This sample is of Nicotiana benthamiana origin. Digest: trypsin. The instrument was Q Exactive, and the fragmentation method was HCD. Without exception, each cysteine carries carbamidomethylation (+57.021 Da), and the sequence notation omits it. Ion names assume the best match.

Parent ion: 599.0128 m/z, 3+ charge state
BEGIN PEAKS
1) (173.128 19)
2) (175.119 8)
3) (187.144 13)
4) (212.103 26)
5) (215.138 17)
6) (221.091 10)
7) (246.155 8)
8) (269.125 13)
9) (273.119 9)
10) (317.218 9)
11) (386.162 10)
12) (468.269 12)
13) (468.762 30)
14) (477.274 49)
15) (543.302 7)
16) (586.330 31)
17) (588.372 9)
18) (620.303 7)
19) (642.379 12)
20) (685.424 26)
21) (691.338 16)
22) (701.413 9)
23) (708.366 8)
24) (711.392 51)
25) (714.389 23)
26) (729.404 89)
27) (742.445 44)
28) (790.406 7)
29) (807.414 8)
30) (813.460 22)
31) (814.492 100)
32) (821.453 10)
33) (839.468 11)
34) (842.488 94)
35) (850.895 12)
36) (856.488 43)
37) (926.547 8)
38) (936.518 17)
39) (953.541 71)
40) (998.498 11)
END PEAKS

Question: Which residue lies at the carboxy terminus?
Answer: K, that is, lysine.

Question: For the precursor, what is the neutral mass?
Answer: 1794.017 Da, calculated as (m/z − 1.00728) × 3.

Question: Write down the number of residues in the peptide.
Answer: Number of residues: 17.

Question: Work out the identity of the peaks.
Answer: 317.218 y3 +AVK, 588.372 y6 +SAL, 685.424 y7 +P, 742.445 y8 +G, 856.488 y9 +N, 953.541 y10 +P, 477.274 y10 2+, 543.302 b4, 729.404 b6 +VS, 842.488 b7 +I, 839.468 y9-NH3, 936.518 y10-NH3, 468.269 y10-H2O 2+, 468.762 y10-NH3 2+, 711.392 b6-H2O, 701.413 a6, 814.492 a7, 212.103 int(PN), 269.125 int(PNG)

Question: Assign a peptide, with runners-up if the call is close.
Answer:
  WRTVVSIPNGPSALAVK - 0.99

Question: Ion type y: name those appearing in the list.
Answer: y3, y6, y7, y8, y9 and y10.

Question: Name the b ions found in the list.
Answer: b4, b6 and b7.

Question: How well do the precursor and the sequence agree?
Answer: A theoretical m/z of 599.0123 puts the error at +0.8 ppm.

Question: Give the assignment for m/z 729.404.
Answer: The identity of the m/z 729.404 peak is b6: the first 6 residues (WRTVVS), charge 1+.